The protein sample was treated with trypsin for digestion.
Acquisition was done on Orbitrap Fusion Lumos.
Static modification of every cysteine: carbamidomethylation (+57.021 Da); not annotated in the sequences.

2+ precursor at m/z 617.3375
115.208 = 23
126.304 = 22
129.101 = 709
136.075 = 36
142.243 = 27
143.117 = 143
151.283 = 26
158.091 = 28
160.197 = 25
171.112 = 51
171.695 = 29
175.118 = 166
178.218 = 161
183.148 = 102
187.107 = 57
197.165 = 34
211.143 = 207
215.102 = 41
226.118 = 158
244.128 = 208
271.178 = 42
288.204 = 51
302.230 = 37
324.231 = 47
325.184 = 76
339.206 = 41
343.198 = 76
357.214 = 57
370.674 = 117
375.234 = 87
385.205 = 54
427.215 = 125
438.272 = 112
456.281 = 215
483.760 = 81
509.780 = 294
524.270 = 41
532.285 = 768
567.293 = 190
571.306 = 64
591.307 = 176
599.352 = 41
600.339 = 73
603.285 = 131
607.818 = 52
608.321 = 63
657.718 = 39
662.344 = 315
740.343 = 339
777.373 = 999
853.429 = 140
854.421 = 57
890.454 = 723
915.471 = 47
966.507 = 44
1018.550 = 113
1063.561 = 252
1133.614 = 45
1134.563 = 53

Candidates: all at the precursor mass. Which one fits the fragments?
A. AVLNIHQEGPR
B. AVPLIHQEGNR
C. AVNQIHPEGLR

B: AVPLIHQEGNR.

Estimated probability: 99%
Fragment assignments:
  175.118 y1
  603.285 y5
  740.343 y6
  370.674 y6 2+
  853.429 y7
  427.215 y7 2+
  966.507 y8
  483.760 y8 2+
  1063.561 y9
  532.285 y9 2+
  171.112 b2
  158.091 y1-NH3
  143.117 a2
Probably mixed in: VDKLDASESLR, 2+, precursor 616.83. Ions: b2 215.102, y2 288.204, b3 343.198, y3 375.234, b4 456.281, b5 571.306, y5 591.307, y6 662.344, y7 777.373, y8 890.454, y9 1018.550